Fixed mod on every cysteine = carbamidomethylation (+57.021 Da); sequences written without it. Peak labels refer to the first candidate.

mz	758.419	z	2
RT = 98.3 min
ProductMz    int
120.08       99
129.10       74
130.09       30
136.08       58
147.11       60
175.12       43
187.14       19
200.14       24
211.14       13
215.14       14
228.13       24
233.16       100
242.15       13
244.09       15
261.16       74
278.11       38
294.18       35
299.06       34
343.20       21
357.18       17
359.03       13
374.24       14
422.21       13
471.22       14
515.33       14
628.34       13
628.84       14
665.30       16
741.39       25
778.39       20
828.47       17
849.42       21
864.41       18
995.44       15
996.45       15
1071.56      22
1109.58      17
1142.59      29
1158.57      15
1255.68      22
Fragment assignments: 147.11 [y1 +K] | 294.18 [y2 +F] | 828.47 [y7] | 1071.56 [y9 +NE] | 1142.59 [y10 +A] | 1255.68 [y11 +L] | 628.34 [y11²⁺] | 261.16 [b2 +FI] | 374.24 [b3 +L] | 1109.58 [b10] | 129.10 [y1-H2O] | 130.09 [y1-NH3] | 233.16 [a2] | 244.09 [NE internal] | 120.08 [F immonium] | 628.84 [y11²⁺ M+1]
Top candidate: FILANEHNVALFK (99%)
Modified residues: none
Molecular formula: C72H110N18O18
Intensity explained: 55%
Backbone bonds with an ion: 7 of 12
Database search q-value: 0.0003
Measured neutral mass: 1514.823 Da
Specificity: one end was not made by the enzyme
Stretches of unproven order: F1-I2, N5-E6, H7-A10

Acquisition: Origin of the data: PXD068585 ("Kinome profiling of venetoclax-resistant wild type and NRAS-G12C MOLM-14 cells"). The sample is from Homo sapiens. Recorded for this sample: strain: MOLM-14; material: cells; genotype: NRAS G12C; extract: multiplexed kinase inhibitor bead enrichment. Protein cleavage by trypsin. Mass spectrometer: Q Exactive HF. Fragmentation method: HCD.